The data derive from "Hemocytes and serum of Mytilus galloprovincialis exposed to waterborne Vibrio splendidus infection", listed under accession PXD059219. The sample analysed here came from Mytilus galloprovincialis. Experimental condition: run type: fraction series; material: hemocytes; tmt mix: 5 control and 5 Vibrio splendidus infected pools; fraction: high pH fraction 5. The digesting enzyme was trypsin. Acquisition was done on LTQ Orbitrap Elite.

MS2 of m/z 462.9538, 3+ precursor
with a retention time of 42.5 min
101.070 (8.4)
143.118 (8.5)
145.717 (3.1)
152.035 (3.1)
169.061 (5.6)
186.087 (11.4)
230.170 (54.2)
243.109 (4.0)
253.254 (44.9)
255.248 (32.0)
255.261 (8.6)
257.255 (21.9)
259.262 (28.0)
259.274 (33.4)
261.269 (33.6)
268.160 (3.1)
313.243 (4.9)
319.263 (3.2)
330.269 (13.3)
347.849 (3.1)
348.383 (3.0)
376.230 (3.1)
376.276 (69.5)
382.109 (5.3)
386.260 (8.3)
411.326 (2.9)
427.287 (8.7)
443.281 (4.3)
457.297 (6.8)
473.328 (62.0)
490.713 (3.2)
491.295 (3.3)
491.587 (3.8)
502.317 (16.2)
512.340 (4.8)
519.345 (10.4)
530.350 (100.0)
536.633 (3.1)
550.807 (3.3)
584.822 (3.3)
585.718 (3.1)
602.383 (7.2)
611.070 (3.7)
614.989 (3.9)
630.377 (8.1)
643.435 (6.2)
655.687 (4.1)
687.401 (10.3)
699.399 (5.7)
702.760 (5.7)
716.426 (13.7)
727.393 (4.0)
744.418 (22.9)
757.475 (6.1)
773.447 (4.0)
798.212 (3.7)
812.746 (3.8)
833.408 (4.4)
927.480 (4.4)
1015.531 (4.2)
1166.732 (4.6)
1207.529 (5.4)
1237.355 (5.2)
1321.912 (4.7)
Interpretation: SK[TMT6plex]GQGGIGPK[TMT6plex] (99%)
Formula: C55[13C]8H109N15[15N]2O17 | Calculated mass: 1385.8396 Da | Mass error: -0.1 ppm | Cleavages seen: 7 of 9 | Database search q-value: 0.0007 | Protein match: Transgelin (MGAL_10B074503, A0A8B6CWL2) | Protein positions: 138-147 | Taxon: Mytilus galloprovincialis | Precursor neutral mass: 1385.840 Da | Stretches of unproven order: S1-G3
Annotated peaks:
* 101.070 = imm. Q
* 230.170 = cleaved tag
* 243.109 = internal-GQG
* 376.276 = y(1)
* 427.287 = b(2)-H2O
* 473.328 = y(2)
* 502.317 = b(3)
* 512.340 = y(3)-H2O
* 530.350 = y(3)
* 602.383 = a(4)
* 630.377 = b(4)
* 643.435 = y(4)
* 687.401 = b(5)
* 716.426 = a(6)
* 727.393 = b(6)-NH3
* 744.418 = b(6)
* 757.475 = y(6)